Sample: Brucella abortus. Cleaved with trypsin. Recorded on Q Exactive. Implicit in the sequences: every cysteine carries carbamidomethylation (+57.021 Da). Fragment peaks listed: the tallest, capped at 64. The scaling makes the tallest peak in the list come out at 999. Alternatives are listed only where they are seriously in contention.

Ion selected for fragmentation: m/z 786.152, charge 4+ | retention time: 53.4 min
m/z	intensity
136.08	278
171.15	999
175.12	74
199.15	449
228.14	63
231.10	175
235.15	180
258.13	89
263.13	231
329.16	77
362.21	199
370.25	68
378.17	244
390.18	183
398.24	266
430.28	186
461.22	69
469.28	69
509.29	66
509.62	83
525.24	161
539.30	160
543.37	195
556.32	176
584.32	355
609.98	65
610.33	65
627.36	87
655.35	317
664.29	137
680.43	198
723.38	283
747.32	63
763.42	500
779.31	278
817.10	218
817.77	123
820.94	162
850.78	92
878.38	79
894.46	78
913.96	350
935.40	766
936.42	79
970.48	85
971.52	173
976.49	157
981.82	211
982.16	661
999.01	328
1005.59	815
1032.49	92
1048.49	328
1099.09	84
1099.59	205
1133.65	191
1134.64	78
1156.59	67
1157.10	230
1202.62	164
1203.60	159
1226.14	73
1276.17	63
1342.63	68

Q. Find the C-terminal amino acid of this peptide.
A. R, arginine.

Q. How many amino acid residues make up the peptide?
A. Length: 29 residues.

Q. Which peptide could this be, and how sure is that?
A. VVYVMTHDSIGLGEDGPTHQPVEHLAALR
Assignment confidence: near certain, 99%
Next best: nothing close

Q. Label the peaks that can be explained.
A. 136.08: Imm-Y, 171.15: a2, 175.12: y1, 199.15: b2, 228.14: internal GLG, 362.21: b3, 430.28: y4, 509.29: y14 3+, 509.62: y14 3+ iso1, 543.37: y5, 680.43: y6, 763.42: y14 2+, 817.10: y23 3+, 820.94: y15 2+, 850.78: y24 3+, 894.46: y25 3+, 913.96: y17 2+, 981.82: y27 3+, 982.16: y27 3+ iso1, 999.01: y19 2+, 1005.59: y9, 1032.49: b9, 1099.09: y21 2+, 1099.59: y21 2+ iso1, 1133.65: y10, 1156.59: y22 2+, 1202.62: b11

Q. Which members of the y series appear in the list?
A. y1, y4, y5, y6, y9, y10, y14, y15, y17, y19, y21, y22, y23, y24, y25 and y27.